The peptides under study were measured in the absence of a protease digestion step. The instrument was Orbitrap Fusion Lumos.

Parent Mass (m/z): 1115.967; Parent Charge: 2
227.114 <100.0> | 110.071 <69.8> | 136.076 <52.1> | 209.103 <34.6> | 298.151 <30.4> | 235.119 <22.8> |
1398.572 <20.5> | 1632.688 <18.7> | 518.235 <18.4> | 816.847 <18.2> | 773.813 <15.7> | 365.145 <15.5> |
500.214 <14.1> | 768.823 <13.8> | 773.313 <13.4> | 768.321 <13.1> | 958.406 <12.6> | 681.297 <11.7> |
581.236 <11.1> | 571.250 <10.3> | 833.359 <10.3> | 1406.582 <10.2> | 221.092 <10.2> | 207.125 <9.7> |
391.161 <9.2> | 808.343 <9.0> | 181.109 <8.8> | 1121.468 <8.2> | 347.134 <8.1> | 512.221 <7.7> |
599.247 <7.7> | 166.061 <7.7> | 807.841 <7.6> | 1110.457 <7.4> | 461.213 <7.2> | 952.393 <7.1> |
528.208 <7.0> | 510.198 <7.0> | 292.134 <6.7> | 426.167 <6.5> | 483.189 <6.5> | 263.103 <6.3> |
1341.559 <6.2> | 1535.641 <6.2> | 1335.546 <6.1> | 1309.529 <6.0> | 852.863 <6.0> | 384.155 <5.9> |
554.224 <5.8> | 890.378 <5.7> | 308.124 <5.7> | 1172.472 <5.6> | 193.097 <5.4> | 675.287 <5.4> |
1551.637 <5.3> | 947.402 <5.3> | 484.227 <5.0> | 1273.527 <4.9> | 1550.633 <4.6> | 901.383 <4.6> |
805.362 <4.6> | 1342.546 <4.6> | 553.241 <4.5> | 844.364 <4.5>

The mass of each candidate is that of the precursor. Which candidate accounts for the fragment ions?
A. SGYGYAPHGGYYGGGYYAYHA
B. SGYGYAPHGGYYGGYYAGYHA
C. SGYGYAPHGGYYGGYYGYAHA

Answer: C (SGYGYAPHGGYYGGYYGYAHA). Matched b and y ion counts: 21 for A, 23 for B and 25 for C.

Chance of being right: 99%
Peak assignments:
* 227.11 = y2
* 110.07 = immonium H
* 136.08 = immonium Y
* 209.10 = y2-H2O
* 298.15 = y3
* 235.12 = internal-PH
* 1398.57 = y13
* 1632.69 = y15
* 518.24 = y5
* 816.85 = y15++
* 365.15 = b4
* 500.21 = a5
* 768.82 = y14++ isotope
* 768.32 = y14++
* 958.41 = y9
* 681.30 = y6
* 581.24 = b6-H2O
* 571.25 = a6
* 833.36 = b8
* 221.09 = internal-GY
* 207.13 = internal-PH-CO
* 1121.47 = y10
* 347.13 = b4-H2O
* 512.22 = internal-PHGGY
* 599.25 = b6
* 1110.46 = b11
* 461.21 = y4
* 528.21 = b5
* 510.20 = b5-H2O
* 1341.56 = y12
* 1535.64 = y14
* 384.16 = internal-YGY
* 890.38 = b9
* 308.12 = b3
* 193.10 = internal-GY-CO
* 675.29 = internal-PHGGYY
* 1551.64 = b15 isotope
* 947.40 = b10
* 1273.53 = b12
* 1550.63 = b15
* 901.38 = y8
* 805.36 = a8
* 844.36 = y7